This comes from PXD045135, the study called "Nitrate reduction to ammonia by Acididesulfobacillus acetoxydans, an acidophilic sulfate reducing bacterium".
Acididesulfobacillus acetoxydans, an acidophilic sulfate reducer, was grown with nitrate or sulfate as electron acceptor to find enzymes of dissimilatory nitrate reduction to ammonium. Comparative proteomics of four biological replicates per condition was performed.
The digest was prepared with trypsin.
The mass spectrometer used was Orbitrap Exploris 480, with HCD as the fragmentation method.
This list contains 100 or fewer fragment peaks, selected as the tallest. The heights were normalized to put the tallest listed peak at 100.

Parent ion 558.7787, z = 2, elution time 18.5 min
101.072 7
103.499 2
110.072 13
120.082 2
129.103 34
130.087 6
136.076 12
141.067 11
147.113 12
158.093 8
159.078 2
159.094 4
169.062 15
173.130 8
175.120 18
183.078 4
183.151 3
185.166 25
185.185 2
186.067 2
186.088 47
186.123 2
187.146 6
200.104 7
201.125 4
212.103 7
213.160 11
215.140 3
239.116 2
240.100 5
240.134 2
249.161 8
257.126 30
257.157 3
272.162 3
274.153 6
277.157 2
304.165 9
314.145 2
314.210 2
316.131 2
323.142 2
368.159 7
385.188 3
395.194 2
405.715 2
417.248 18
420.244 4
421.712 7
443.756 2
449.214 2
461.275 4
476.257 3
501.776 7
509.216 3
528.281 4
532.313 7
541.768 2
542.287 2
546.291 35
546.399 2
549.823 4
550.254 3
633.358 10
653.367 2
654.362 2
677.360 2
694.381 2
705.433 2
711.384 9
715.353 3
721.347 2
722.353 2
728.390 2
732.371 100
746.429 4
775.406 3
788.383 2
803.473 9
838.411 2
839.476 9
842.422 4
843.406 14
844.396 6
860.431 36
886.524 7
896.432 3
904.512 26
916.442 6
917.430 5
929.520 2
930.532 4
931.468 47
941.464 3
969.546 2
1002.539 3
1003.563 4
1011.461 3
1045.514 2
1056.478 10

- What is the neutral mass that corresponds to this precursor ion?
  From (m/z − 1.00728) × 2 we get 1115.543 Da.

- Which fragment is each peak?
  175.120 y1 | 304.165 y2 | 417.248 y3 | 546.291 y4 | 732.371 y5 | 860.431 y6 | 931.468 y7 | 1045.514 y8 | 186.088 b2 | 257.126 b3 | 385.188 b4 | 528.281 y4-H2O | 842.422 y6-H2O | 843.406 y6-NH3 | 421.712 y6-H2O++ | 169.062 b2-NH3 | 239.116 b3-H2O | 240.100 b3-NH3 | 368.159 b4-NH3 | 158.093 a2 | 200.104 int AQ | 316.131 int WE | 101.072 Q immonium | 159.094 W immonium

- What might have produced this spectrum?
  {"ANAQWELER": 0.99}
Further peaks fit a co-eluting peptide: LVTGLTASGVAK, 2+, precursor 558.84. Ions: 147.113 y1 | 213.160 b2 | 314.210 b3 | 461.275 y5 | 532.313 y6 | 633.358 y7 | 904.512 y10